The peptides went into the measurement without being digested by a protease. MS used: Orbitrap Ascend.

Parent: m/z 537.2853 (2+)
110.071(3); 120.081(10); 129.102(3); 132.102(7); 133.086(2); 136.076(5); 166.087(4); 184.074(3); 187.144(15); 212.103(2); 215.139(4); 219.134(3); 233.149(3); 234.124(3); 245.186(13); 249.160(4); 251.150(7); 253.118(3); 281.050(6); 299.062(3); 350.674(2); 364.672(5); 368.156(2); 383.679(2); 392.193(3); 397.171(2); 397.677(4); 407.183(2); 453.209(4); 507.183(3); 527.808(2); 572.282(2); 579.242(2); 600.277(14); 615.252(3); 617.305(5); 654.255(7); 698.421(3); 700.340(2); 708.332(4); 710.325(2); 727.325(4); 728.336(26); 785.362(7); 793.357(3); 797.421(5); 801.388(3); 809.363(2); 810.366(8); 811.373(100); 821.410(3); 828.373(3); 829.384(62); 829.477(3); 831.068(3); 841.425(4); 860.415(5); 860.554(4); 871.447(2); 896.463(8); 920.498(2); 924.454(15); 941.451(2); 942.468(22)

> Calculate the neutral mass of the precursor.
First m/z − 1.00728, then × 2: 1072.556 Da.

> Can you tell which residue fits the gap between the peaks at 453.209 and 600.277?
Observed 147.068, residue mass 147.068, matched to phenylalanine (F).

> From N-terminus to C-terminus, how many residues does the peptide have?
9 residues long.

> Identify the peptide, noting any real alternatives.
IHSDFQTLI, near certain

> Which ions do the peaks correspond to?
- 110.071: H immonium
- 120.081: F immonium
- 132.102: y1
- 187.144: TL-CO internal
- 215.139: TL internal
- 245.186: y2
- 251.150: b2
- 364.672: b6++
- 453.209: b4
- 572.282: a5
- 600.277: b5
- 700.340: a6
- 710.325: b6-H2O
- 728.336: b6
- 801.388: a7
- 811.373: b7-H2O
- 829.384: b7
- 924.454: b8-H2O
- 942.468: b8